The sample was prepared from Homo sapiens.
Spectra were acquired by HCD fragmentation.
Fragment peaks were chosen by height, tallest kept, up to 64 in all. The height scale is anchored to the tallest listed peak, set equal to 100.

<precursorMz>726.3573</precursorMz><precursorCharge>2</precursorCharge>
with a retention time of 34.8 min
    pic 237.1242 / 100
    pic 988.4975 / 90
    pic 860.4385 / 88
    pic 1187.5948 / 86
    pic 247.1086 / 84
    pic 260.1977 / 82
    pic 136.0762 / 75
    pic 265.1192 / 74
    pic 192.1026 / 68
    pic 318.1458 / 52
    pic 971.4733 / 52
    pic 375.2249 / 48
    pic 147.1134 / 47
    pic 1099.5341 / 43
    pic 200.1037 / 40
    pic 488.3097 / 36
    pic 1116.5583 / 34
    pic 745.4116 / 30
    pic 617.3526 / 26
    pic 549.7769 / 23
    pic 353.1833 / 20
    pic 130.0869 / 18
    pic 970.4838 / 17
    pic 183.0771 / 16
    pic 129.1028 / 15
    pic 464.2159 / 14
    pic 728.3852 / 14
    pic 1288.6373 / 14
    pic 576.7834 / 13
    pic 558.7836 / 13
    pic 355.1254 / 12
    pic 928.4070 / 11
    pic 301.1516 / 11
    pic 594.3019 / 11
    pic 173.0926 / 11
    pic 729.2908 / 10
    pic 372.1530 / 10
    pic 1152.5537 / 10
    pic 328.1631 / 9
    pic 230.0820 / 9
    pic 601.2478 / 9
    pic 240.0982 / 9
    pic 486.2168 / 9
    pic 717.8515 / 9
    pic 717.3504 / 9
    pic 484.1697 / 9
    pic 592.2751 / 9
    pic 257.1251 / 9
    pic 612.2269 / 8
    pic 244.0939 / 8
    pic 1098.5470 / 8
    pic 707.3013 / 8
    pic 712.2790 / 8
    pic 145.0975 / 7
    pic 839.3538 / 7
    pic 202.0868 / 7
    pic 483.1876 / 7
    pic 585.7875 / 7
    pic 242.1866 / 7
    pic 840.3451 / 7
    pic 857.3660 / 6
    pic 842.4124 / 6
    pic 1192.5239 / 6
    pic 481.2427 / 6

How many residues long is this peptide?
12 residues in total.

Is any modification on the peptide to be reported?
No, there is none to report.

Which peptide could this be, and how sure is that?
YTAQQDQELDIK (high)

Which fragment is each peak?
129.10 y1-18; 130.09 y1-17; 136.08 immonium Y; 145.10 int. TA-28; 147.11 y1; 173.09 int. TA; 200.10 int. AQ; 237.12 a2; 242.19 y2-18; 244.09 int. QD; 247.11 b2-18; 257.13 int. QQ; 260.20 y2; 265.12 b2; 301.15 int. TAQ; 318.15 b3-18; 328.16 int. AQQ; 372.15 int. QQD; 375.22 y3; 464.22 b4; 488.31 y4; 549.78 y9-18^2; 558.78 y9^2; 585.79 y10-17^2; 592.28 b5; 594.30 y10^2; 617.35 y5; 707.30 b6; 717.35 precursor-18^2; 717.85 precursor-18^2+i; 728.39 y6-17; 745.41 y6; 860.44 y7; 970.48 y8-18; 971.47 y8-17; 988.50 y8; 1098.55 y9-18; 1099.53 y9-17; 1116.56 y9; 1187.59 y10; 1192.52 b10; 1288.64 y11

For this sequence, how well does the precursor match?
The theoretical m/z is 726.3543, which gives an error of +4.2 ppm.

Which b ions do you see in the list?
b2, b4, b5, b6 and b10.

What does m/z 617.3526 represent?
m/z 617.3526 is y5: the last 5 residues (ELDIK), charge 1+.

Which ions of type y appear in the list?
y1, y2, y3, y4, y5, y6, y7, y8, y9, y10 and y11.